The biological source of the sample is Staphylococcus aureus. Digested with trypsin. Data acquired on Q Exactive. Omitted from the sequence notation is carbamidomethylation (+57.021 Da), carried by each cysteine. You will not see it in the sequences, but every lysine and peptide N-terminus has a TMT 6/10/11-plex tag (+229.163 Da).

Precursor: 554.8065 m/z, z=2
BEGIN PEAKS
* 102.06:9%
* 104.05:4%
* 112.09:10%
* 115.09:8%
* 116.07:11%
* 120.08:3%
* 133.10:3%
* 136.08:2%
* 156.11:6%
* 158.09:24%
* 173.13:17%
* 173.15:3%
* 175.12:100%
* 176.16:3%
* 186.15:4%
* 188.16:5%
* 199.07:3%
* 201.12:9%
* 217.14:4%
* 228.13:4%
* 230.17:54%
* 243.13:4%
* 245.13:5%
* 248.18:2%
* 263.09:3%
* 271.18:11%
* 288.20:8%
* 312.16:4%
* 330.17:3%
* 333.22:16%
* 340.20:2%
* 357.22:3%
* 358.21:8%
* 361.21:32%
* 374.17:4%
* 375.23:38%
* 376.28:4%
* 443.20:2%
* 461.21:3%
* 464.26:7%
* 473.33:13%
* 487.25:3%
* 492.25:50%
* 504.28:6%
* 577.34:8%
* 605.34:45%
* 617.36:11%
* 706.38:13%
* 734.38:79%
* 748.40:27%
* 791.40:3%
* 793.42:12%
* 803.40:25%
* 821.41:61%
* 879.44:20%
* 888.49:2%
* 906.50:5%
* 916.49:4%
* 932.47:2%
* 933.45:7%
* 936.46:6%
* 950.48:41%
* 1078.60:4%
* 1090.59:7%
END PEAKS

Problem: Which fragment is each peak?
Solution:
y1	175.12
y2	288.20
y3	375.23
y4	504.28
y5	617.36
y6	748.40
b1	361.21
b2	492.25
b3	605.34
b4	734.38
b5	821.41
y1-NH3	158.09
y2-NH3	271.18
y3-H2O	357.22
y3-NH3	358.21
y4-NH3	487.25
b5-H2O	803.40
b6-H2O	916.49
a1	333.22
a2	464.26
a3	577.34
a4	706.38
a5	793.42
internal-SI-CO	173.13
internal-SI	201.12
internal-ML-CO	217.14
internal-LE	243.13
internal-ML	245.13
internal-LES-H2O	312.16
internal-LES	330.17
internal-MLE	374.17
internal-MLES	461.21
Imm-E	102.06
Imm-M	104.05
Imm-R-NH3	112.09
tag ion	230.17

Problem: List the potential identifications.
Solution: MMLESIR - 99%

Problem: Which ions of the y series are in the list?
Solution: y1, y2, y3, y4, y5 and y6.

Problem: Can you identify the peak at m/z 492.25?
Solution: Assignment for m/z 492.25: b2, i.e. the first 2 residues (MM), charge 1+.